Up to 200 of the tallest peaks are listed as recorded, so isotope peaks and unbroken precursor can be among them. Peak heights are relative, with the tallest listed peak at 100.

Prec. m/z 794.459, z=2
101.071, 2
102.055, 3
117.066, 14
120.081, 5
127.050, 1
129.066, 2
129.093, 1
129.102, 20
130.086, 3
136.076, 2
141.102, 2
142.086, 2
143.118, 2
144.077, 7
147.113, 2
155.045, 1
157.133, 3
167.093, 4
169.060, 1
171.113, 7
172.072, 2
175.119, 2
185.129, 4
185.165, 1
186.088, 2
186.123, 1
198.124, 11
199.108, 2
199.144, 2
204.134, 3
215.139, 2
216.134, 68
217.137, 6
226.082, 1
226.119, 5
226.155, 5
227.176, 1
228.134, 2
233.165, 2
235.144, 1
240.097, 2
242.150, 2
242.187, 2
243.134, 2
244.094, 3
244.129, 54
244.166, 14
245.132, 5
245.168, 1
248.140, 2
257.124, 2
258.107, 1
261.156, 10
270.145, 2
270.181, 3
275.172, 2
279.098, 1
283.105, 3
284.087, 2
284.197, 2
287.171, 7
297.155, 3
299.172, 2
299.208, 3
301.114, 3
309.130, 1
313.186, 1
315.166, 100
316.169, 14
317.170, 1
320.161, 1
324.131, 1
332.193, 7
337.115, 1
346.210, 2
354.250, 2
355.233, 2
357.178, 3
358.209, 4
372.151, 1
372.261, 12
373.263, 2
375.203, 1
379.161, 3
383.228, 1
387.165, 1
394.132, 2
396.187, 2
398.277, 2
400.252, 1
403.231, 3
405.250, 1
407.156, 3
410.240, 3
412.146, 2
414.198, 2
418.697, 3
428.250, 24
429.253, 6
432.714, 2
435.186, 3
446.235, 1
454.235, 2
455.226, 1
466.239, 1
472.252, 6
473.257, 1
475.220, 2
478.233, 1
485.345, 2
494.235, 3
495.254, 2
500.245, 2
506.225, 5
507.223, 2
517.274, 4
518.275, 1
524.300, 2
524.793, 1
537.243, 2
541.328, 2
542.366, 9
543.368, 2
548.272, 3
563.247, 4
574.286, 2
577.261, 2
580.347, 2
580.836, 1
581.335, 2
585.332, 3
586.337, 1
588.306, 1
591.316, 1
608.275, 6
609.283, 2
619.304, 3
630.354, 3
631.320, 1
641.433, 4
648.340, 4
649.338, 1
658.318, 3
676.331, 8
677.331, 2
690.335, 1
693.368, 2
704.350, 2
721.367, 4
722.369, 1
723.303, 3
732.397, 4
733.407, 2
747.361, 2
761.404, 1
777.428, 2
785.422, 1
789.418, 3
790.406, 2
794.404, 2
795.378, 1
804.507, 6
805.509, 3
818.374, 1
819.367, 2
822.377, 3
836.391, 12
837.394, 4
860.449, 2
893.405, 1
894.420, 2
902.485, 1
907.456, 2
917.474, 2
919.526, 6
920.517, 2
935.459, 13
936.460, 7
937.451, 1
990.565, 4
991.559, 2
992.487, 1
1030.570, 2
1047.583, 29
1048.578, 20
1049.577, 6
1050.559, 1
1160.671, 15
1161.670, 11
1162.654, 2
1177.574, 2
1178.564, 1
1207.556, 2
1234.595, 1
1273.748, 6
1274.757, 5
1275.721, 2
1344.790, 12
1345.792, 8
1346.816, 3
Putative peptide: [+57.0215]-SVALLGADYVGLKPK
Posterior probability: 0.70
Measured neutral mass: 1586.903 Da
Marked peaks:
| m/z | ion |
|---|---|
| 315.166 | b3 |
| 216.134 | a2 |
| 244.129 | b2 |
| 1047.583 | y10 |
| 428.250 | b4 |
| 1048.578 | y10 iso1 |
| 129.102 | y1-H2O |
| 1160.671 | y11 |
| 117.066 | a1 |
| 316.169 | b3 iso1 |
| 244.166 | y2 |
| 1344.790 | y13 |
| 372.261 | y3 |
| 1161.670 | y11 iso1 |
| 542.366 | y5 |
| 1345.792 | y13 iso1 |
| 171.113 | int. VA |
| 287.171 | a3 |
| 1273.748 | y12 |
| 1049.577 | y10 iso2 |
| 217.137 | a2 iso1 |
| 429.253 | b4 iso1 |
| 919.526 | y8 |
| 245.132 | b2 iso1 |
| 226.155 | y2-H2O |
| 1274.757 | y12 iso1 |
| 226.119 | b2-H2O |
| 990.565 | y9 |
| 185.129 | int. AL |
| 641.433 | y6 |
| 157.133 | int. AL-CO |
| 407.156 | int. GADY |
| 244.094 | int. GAD |
| 357.178 | int. LGAD |
| 299.208 | int. GLK |
| 297.155 | b3-H2O |
| 410.240 | b4-H2O |
| 130.086 | y1-NH3 |
| 270.181 | int. VGL |
| 435.186 | int. DYVG |
| 147.113 | y1 |
| 136.076 | immonium Y |
| 242.187 | int. LK |
| 543.368 | y5 iso1 |
| 524.300 | y10²⁺ |
| 373.263 | y3 iso1 |
| 398.277 | int. VGLK |
| 101.071 | int. GA-CO |
| 129.066 | int. GA |
| 284.197 | int. VAL |
| 580.347 | b6-H2O |
| 355.233 | y3-NH3 |
| 143.118 | int. VA-CO |
| 354.250 | y3-H2O |
| 485.345 | y4 |
| 242.150 | int. LGA |
| 317.170 | b3 iso2 |
| 279.098 | int. DY |
| 400.252 | a4 |
| 245.168 | y2 iso1 |
| 320.161 | int. YVG |
| 580.836 | y11²⁺ |
| 227.176 | int. LL |

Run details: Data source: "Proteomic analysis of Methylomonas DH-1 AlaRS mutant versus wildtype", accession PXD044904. This sample is of Methylomonas sp. origin. Experimental condition: strain: DH-1; material: cells; medium: nitrate mineral salts medium with 20% methane. Digestion was done with trypsin. For these measurements the instrument was Q Exactive Plus and fragmentation was done by HCD.